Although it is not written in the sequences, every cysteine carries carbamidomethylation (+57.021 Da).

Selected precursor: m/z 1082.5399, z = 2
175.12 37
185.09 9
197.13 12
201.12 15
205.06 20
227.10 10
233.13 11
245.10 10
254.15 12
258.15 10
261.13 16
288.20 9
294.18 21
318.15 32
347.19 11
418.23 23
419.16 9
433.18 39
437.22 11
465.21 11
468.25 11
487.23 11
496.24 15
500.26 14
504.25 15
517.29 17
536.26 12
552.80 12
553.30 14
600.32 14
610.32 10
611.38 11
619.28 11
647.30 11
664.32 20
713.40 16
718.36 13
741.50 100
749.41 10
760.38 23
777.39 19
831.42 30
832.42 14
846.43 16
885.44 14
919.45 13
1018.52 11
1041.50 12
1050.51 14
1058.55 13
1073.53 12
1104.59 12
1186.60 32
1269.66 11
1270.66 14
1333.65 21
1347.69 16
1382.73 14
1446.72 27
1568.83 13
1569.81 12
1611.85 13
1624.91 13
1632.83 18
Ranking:
1. M[Oxidation]GIDVSVLM[Oxidation]GANIANEVAAEK 0.99
Modifications: oxidation on M1 and oxidation on M9 | Theoretical neutral mass: 2163.0552 Da | Mass error: +4.7 ppm | Intensity explained: 41% | Bond coverage: 14 of 20 | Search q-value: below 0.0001 | Precursor neutral mass: 2163.065 Da | Order taken from the database: M1-G2, G10-A11, N12-I13, N15-E16, A19-K21
Fragment assignments: 347.19 = y3; 418.23 = y4; 517.29 = y5; 760.38 = y7; 1058.55 = y10; 1186.60 = y12; 1446.72 = y14; 1632.83 = y16; 205.06 = b2; 318.15 = b3; 433.18 = b4; 619.28 = b6; 718.36 = b7; 831.42 = b8; 1333.65 = b13; 258.15 = y2-H2O; 1041.50 = y10-NH3; 1382.73 = y14-CH4SO; 1568.83 = y16-CH4SO; 254.15 = b3-CH4SO; 468.25 = b5-CH4SO; 1269.66 = b13-CH4SO; 1073.53 = precursor-H2O(2+); 1270.66 = b13-CH4SO iso1

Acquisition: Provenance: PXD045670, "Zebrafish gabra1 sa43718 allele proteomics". The analysed material came from Danio rerio. TCA precipitation, PreOmics iST tryptic digestion, C18 nanoLC (180 min gradient), Q Exactive Plus DDA top10 positive mode, label-free spectral counts. Sample conditions: material: whole brain homogenate. Peptides were generated by digestion with trypsin.